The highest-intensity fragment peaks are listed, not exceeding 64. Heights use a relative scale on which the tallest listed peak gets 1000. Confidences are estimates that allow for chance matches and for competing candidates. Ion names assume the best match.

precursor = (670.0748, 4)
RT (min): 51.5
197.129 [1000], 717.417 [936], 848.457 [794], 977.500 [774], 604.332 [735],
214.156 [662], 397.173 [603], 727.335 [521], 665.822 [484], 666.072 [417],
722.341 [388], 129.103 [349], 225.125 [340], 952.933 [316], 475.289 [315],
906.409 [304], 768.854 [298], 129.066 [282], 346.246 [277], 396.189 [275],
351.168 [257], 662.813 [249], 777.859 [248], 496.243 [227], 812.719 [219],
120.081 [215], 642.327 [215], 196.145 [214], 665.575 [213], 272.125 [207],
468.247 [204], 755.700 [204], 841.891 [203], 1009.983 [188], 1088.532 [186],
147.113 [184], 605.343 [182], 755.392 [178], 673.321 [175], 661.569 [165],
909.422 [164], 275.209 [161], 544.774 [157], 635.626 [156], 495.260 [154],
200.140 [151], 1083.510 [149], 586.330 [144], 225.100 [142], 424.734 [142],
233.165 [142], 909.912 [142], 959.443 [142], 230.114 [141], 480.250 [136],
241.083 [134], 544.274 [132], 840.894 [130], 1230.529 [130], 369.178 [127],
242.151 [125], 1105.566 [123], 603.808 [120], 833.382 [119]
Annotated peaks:
y1: 147.113
y2: 275.209
y3: 346.246
y4: 475.289
y5: 604.332
y6: 717.417
y7: 848.457
y7 2+: 424.734
y8: 977.500
y9: 1105.566
y10 2+: 603.808
y14 2+: 840.894
y15 2+: 909.422
y16 2+: 952.933
y16 3+: 635.626
y17 3+: 673.321
y18 3+: 722.341
y21 3+: 812.719
b2: 242.151
y1-H2O: 129.103
y8-H2O 2+: 480.250
y9-NH3: 1088.532
y9-H2O 2+: 544.274
y9-NH3 2+: 544.774
b2-NH3: 225.125
b4-H2O: 396.189
b4-NH3: 397.173
b5-H2O: 495.260
b5-NH3: 496.243
b6-H2O: 642.327
b12-H2O 2+: 662.813
b13-H2O 2+: 727.335
b14-H2O 2+: 777.859
b15-H2O 2+: 841.891
b16-H2O 2+: 906.409
a2: 214.156
precursor-H2O 4+: 665.575
precursor-NH3 4+: 665.822
internal AK: 200.140
internal SH: 225.100
internal TQ: 230.114
internal GDV: 272.125
imm F: 120.081
precursor-NH3 4+ 13C: 666.072
Peptide candidates:
1. QIGDVFISHSQ(+0.98)EETQEMLEEAKK, 0.99
Modified residues: deamidation on Q11
Chemical formula: C114H181N29O43S
Theoretical neutral mass: 2676.2589 Da
Precursor mass error: +4.2 ppm
Share of listed intensity explained: 75%
Backbone bonds with an ion: 16 of 22
Protein: Prefoldin subunit 4 (PFDN4, Q9NQP4)
Organism: Homo sapiens

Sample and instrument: This sample is of Homo sapiens origin. The technique used to fragment the peptides was HCD.